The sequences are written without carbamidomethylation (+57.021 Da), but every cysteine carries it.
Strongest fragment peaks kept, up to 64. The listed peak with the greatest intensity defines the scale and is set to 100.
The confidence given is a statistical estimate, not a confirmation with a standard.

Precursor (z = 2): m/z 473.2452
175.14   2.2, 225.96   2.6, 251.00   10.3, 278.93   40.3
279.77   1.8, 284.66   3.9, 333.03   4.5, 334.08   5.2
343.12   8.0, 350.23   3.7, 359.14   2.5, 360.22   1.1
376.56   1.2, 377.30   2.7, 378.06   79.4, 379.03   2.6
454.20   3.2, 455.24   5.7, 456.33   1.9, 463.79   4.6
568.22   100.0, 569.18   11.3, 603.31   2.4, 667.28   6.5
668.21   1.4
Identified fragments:
| m/z | ion |
|---|---|
| 175.14 | y1+ |
| 343.12 | y3+ |
| 568.22 | y5+ |
| 284.66 | y5++ |
| 667.28 | y6+ |
| 334.08 | y6++ |
| 278.93 | b2+ |
| 378.06 | b3+ |
| 603.31 | b5+ |
| 454.20 | y4-NH3+ |
| 251.00 | a2+ |
| 379.03 | b3+ isotope |
| 569.18 | y5+ isotope |
| 668.21 | y6+ isotope |
Possible peptides:
#1 DYVPQPAR, probability 99%
Monoisotopic mass: 944.4716 Da
Precursor error: +4.5 ppm
Bonds covered: 4 of 7
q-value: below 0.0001
Taxon: Escherichia coli
Observed mass: 944.476 Da
Residues the ladder does not order: D1-Y2, P4-Q5, P6-A7

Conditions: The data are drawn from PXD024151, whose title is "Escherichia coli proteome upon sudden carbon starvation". Biological source: Escherichia coli. Experimental condition: material: cells. The digesting enzyme was trypsin. The instrument in this experiment was LTQ Orbitrap Elite; ions were fragmented by CID. Fragment masses are of low resolution, good to about 0.5 m/z.